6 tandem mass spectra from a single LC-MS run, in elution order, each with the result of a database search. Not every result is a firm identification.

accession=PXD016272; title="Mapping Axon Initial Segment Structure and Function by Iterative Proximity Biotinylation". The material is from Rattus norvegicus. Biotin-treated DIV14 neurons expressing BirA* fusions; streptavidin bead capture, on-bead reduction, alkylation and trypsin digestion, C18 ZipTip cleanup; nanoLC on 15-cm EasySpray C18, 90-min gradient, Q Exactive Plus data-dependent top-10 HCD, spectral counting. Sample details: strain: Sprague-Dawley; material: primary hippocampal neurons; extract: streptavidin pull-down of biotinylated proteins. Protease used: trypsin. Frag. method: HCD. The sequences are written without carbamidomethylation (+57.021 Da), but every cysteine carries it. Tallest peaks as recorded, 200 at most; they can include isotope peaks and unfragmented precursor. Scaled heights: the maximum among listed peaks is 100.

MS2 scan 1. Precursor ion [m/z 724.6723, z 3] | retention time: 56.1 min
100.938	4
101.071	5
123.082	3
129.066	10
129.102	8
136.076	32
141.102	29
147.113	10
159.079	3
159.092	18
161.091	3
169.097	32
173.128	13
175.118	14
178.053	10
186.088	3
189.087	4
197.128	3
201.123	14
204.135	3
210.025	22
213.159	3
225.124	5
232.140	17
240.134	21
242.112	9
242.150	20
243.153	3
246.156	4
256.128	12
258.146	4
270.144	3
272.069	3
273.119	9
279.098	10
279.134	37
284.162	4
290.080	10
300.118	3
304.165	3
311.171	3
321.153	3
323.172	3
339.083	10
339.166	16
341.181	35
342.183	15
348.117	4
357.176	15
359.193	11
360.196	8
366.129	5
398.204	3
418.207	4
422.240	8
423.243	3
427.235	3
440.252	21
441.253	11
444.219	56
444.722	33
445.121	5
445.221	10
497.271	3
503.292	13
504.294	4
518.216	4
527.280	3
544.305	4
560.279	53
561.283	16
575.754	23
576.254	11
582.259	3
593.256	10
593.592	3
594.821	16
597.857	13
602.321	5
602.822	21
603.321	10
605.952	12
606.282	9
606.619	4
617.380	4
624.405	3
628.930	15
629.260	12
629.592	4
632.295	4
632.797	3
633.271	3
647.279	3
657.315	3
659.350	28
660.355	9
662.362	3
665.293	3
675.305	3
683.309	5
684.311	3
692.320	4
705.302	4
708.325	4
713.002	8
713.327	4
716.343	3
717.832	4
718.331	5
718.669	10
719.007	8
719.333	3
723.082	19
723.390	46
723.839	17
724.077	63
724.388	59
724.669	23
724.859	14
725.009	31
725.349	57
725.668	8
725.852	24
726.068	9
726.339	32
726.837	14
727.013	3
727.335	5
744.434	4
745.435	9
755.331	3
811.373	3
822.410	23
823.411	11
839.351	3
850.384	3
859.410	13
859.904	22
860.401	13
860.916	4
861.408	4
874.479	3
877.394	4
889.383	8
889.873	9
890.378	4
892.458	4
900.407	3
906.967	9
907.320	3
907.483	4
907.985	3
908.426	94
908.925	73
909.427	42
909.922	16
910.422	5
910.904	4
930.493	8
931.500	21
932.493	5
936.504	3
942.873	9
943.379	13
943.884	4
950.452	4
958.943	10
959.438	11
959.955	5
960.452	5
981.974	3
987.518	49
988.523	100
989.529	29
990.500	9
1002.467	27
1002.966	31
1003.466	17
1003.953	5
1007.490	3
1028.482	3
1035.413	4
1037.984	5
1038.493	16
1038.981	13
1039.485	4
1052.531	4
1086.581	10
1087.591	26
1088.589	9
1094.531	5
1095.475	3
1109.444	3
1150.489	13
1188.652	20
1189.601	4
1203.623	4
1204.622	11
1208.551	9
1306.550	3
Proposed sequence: PASTPPIMASAIKDEDDEER (likely, 65%)
Peaks accounted for:
mz,ion
141.102,a2
169.097,b2
175.118,y1
256.128,b3
304.165,y2
339.166,b4-18
357.176,b4
518.216,y8^2+
692.320,y19^3+
718.669,parent-18^3+
719.007,parent-18^3+ 13C
811.373,y14^2+
859.904,y15^2+
860.401,y15^2+ 13C
907.320,y7
908.426,y16^2+
908.925,y16^2+ 13C
909.427,y16^2+ 13C2
909.922,y16^2+ 13C3
958.943,y17^2+
959.438,y17^2+ 13C
1002.467,y18^2+
1002.966,y18^2+ 13C
1003.466,y18^2+ 13C2
1035.413,y8
1037.984,y19^2+

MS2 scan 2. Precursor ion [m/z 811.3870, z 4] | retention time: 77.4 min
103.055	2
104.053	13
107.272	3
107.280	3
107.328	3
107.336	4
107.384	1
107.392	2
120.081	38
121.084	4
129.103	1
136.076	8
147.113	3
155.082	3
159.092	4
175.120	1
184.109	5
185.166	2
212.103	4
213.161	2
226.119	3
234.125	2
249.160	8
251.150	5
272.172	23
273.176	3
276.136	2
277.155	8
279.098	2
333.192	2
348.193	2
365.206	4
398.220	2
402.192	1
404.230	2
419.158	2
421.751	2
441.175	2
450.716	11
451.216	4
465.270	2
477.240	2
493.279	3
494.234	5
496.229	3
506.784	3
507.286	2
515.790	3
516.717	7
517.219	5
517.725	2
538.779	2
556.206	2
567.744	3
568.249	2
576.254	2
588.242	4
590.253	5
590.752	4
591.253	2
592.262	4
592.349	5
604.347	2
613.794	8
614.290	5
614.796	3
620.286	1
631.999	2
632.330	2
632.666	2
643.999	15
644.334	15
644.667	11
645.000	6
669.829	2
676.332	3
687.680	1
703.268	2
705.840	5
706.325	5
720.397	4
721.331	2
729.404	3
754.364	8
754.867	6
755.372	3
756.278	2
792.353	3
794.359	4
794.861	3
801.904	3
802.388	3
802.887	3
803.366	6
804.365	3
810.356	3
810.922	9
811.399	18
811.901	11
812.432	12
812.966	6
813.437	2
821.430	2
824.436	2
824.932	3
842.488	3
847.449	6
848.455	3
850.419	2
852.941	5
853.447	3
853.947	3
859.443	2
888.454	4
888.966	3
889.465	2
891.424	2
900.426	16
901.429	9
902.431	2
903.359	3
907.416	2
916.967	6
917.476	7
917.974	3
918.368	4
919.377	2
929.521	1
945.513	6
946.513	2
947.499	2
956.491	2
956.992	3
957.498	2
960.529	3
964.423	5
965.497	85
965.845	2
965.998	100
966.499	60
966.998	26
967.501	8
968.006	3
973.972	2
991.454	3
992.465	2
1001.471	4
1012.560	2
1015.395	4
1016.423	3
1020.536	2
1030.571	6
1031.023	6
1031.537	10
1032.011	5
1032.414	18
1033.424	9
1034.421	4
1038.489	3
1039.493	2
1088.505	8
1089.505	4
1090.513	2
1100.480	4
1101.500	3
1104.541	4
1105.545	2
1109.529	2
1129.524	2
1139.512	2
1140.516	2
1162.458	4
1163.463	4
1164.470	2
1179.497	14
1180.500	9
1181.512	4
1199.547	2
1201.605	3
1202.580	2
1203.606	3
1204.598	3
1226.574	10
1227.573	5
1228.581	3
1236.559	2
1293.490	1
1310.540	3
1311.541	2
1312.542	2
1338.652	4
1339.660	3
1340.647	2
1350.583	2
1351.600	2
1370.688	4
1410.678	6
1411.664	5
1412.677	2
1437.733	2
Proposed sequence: IYAEDPDNNFMPGAGPLVHLSTPPPDMSTR via the M+3 peak (confident, 99%)
Monoisotopic mass: 3238.5063 Da
Order not fixed by the main ion series: I1-Y2, P6-N9, P16-L17, P25-D26, M27-T29
Peaks accounted for:
mz,ion
104.053,immonium M
120.081,immonium F
121.084,immonium F 13C
136.076,immonium Y
155.082,internal-PG
175.120,y1
185.166,internal-LV-28
213.161,internal-LV
226.119,internal-PGA
249.160,a2
251.150,internal-HL
277.155,b2
348.193,b3
402.192,y7^2+
441.175,internal-PDNN
450.716,y8^2+
451.216,y8^2+ 13C
477.240,b4
493.279,internal-PGAGPL
494.234,y4
588.242,internal-PDNNF
592.262,b5
643.999,y19^3+
644.334,y19^3+ 13C
644.667,y19^3+ 13C2
645.000,y19^3+ 13C3
669.829,y12^2+
687.680,y20^3+
706.325,y6
803.366,y7
804.365,y7 13C
824.436,y15^2+
824.932,y15^2+ 13C
852.941,y16^2+
853.447,y16^2+ 13C
853.947,y16^2+ 13C2
888.454,y17^2+
900.426,y8
901.429,y8 13C
902.431,y8 13C2
916.967,y18^2+
917.476,y18^2+ 13C
917.974,y18^2+ 13C2
956.491,y19-18^2+
956.992,y19-18^2+ 13C
957.498,y19-18^2+ 13C2
965.497,y19^2+
965.998,y19^2+ 13C
966.499,y19^2+ 13C2
966.998,y19^2+ 13C3
1001.471,y9
1015.395,b9-17
1031.023,y20^2+
1032.414,b9
1033.424,b9 13C
1034.421,b9 13C2
1088.505,y10
1089.505,y10 13C
1090.513,y10 13C2
1104.541,y21^2+
1162.458,b10-17
1163.463,b10-17 13C
1164.470,b10-17 13C2
1179.497,b10
1180.500,b10 13C
1181.512,b10 13C2
1201.605,y11
1293.490,b11-17
1310.540,b11
1311.541,b11 13C
1312.542,b11 13C2
1338.652,y12
1339.660,y12 13C
1437.733,y13

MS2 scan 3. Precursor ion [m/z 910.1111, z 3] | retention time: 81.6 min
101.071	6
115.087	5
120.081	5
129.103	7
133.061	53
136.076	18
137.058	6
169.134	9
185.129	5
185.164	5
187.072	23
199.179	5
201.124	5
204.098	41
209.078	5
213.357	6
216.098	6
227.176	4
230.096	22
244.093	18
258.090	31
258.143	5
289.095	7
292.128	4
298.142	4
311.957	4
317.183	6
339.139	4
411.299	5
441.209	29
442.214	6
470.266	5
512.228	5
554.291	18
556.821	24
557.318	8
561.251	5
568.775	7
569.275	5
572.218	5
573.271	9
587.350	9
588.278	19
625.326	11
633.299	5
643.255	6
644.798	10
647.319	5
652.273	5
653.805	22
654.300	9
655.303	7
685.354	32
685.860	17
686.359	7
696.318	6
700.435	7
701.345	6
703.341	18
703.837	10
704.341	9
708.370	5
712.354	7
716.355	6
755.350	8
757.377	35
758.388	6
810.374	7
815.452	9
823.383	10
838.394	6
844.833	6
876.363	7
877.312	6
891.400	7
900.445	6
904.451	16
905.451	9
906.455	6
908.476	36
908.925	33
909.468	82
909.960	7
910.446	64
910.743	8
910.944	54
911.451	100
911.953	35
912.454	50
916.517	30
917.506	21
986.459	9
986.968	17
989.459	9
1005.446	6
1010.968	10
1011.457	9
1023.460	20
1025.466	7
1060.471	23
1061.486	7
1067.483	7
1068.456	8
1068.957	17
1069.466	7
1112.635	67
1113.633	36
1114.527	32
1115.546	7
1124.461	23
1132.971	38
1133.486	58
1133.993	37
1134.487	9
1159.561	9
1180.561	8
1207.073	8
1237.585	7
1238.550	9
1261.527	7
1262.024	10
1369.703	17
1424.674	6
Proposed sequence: KEMAQYASNITSVLCQFPSQQIAN (probable, 90%)
Monoisotopic mass: 2727.2996 Da
Mass error: +4.3 ppm
Termini: one end was not made by the enzyme
Order not fixed by the main ion series: K1-E2, M3-Q5, Y6-N9, S12-V13, L14-Q16, P18-Q21
Peaks accounted for:
mz,ion
101.071,immonium Q
120.081,immonium F
133.061,y1
136.076,immonium Y
187.072,y2-17
204.098,y2
258.143,b2
317.183,y3
441.209,internal-PSQQ
442.214,internal-PSQQ 13C
512.228,b9^2+
554.291,internal-PSQQI
568.775,b10^2+
569.275,b10^2+ 13C
588.278,b5
625.326,internal-PSQQIA
653.805,b12-18^2+
654.300,b12-18^2+ 13C
703.341,b13-18^2+
703.837,b13-18^2+ 13C
704.341,b13-18^2+ 13C2
712.354,b13^2+
757.377,y7
891.400,b8-18
904.451,y8
905.451,y8 13C
906.455,y8 13C2
986.459,b17^2+
986.968,b17^2+ 13C
1005.446,b9-18
1023.460,b9
1237.585,b11

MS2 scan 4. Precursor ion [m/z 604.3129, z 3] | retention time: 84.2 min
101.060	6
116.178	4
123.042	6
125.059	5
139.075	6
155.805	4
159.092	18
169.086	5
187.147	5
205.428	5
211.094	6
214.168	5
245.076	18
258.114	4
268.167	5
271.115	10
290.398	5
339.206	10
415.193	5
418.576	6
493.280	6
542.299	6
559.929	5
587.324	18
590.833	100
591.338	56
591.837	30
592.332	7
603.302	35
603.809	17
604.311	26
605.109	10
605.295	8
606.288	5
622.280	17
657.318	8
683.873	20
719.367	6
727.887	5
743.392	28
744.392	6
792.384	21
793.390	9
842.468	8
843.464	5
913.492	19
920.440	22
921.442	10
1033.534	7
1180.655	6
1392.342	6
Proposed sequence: EDLSWPGLAVGNLFHR (probable, 90%)
Monoisotopic mass: 1809.9162 Da
Mass error: +0.4 ppm
Order not fixed by the main ion series: E1-D2, L3-S4, G7-L8, G11-R16
Peaks accounted for:
mz,ion
159.092,immonium W
245.076,b2
268.167,internal-PGL
542.299,y10^2+
590.833,y11^2+
591.338,y11^2+ 13C
591.837,y11^2+ 13C2
604.311,parent^3+
683.873,y12^2+
743.392,y6
744.392,y6 13C
842.468,y7
843.464,y7 13C
913.492,y8
1180.655,y11

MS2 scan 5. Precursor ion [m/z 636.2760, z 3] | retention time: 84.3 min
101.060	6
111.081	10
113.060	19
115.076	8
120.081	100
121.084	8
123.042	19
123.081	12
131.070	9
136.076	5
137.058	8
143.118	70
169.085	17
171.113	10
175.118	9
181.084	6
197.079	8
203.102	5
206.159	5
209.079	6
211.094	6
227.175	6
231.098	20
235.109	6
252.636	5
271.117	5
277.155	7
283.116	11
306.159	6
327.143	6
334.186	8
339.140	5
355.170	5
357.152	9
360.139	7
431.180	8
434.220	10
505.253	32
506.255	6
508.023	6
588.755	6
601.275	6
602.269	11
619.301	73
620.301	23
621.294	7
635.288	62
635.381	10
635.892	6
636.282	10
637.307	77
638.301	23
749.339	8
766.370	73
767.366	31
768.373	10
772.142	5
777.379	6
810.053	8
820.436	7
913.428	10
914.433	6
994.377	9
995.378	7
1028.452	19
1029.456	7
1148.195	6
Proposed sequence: GITEEAMM[Oxidation]DFFNAQMR (possible, 55%); or GITEEAM[Oxidation]MDFFNAQMR (possible, 45%)
Peaks accounted for for the first candidate:
mz,ion
120.081,immonium F
121.084,immonium F 13C
143.118,a2
171.113,b2
175.118,y1
203.102,internal-TE-28
231.098,internal-TE
306.159,y2
360.139,internal-TEE
434.220,y3
505.253,y4
506.255,y4 13C
601.275,b6
602.269,y5-17
619.301,y5
620.301,y5 13C
749.339,y6-17
766.370,y6
913.428,y7
914.433,y7 13C
994.377,b9
995.378,b9 13C
1028.452,y8
1029.456,y8 13C

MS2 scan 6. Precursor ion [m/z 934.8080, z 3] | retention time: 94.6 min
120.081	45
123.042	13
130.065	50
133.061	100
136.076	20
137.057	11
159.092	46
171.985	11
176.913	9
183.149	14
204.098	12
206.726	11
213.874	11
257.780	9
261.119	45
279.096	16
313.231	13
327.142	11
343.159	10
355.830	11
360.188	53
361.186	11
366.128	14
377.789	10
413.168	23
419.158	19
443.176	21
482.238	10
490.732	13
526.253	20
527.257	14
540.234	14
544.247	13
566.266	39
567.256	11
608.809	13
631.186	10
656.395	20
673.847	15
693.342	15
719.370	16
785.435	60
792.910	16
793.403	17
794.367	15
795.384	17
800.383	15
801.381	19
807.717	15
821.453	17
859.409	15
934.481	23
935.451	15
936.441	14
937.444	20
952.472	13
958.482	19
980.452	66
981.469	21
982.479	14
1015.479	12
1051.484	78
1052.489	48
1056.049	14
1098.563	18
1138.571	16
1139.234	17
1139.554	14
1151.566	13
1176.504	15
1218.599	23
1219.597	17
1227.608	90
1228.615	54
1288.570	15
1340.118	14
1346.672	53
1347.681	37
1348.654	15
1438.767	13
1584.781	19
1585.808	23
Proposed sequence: KLDVTVEPSEEPLFPADELYGIVGAN (probable, 90%)
Monoisotopic mass: 2801.4011 Da
Mass error: +0.4 ppm
Termini: one end was not made by the enzyme
Order not fixed by the main ion series: K1-V6, P8-E10, P12-L13, P15-I22
Peaks accounted for:
mz,ion
120.081,immonium F
133.061,y1
136.076,immonium Y
204.098,y2
261.119,y3
343.159,y4-17
360.188,y4
413.168,internal-PADE
443.176,internal-EPSE
526.253,internal-PADEL
527.257,internal-PADEL 13C
656.395,b6
719.370,b13^2+
785.435,b7
792.910,b14^2+
1098.563,b10
1218.599,y12
1219.597,y12 13C
1227.608,b11
1228.615,b11 13C
1348.654,y13-17